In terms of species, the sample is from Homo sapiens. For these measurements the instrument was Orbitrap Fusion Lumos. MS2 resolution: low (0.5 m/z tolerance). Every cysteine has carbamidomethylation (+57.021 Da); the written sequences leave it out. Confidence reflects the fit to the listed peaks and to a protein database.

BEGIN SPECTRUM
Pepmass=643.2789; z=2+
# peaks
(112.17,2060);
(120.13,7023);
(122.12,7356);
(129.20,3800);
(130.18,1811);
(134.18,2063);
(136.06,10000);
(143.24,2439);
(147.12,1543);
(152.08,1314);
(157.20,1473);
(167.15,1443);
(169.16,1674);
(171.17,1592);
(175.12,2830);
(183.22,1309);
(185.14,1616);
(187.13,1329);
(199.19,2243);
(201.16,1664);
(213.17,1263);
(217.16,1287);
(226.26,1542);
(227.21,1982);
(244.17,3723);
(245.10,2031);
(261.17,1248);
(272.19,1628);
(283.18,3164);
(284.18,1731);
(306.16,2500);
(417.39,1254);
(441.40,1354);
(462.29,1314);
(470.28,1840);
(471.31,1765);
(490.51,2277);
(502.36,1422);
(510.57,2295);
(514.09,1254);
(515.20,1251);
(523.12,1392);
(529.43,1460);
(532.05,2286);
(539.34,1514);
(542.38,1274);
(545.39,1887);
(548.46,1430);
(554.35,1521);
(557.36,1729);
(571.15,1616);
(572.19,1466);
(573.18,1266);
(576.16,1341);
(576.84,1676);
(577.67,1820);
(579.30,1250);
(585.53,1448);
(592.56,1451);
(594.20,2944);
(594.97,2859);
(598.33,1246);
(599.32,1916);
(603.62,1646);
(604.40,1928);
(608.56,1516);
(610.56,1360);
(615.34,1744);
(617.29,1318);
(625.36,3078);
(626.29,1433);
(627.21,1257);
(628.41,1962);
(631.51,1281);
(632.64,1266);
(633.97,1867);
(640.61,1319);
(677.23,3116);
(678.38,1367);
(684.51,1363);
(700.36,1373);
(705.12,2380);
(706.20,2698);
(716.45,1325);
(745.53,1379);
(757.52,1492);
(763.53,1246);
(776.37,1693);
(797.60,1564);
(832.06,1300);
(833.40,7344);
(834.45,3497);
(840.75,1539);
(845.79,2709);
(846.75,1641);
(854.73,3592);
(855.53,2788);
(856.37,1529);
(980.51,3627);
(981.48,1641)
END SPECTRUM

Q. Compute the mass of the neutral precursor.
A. First m/z − 1.00728, then × 2: 1284.543 Da.

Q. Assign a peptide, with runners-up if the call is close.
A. AAYFGVYDT[Phospho]AK [fairly confident, 90%]; AAYFGVY[Phospho]DTAK [doubtful, 5%]
The site of the modification is ambiguous.

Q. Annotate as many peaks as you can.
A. 136.06 is imm Y | 833.40 is y7 | 120.13 is imm F | 129.20 is y1-H2O | 980.51 is y8 | 834.45 is y7 M+1 | 677.23 is y5 | 306.16 is b3 | 143.24 is b2 | 776.37 is y6 | 981.48 is y8 M+1 | 147.12 is y1 | 514.09 is y4 | 579.30 is y5-H3PO4

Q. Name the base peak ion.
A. The identity of the m/z 136.06 peak is imm Y: the immonium ion of tyrosine.

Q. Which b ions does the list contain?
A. b2 and b3.

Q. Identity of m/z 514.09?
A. Assignment for m/z 514.09: y4, i.e. the last 4 residues (DTAK), charge 1+.

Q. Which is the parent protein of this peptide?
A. ADP/ATP translocase 1 (SLC25A4, P12235), residues 189 to 199 (shared; other genes: 1).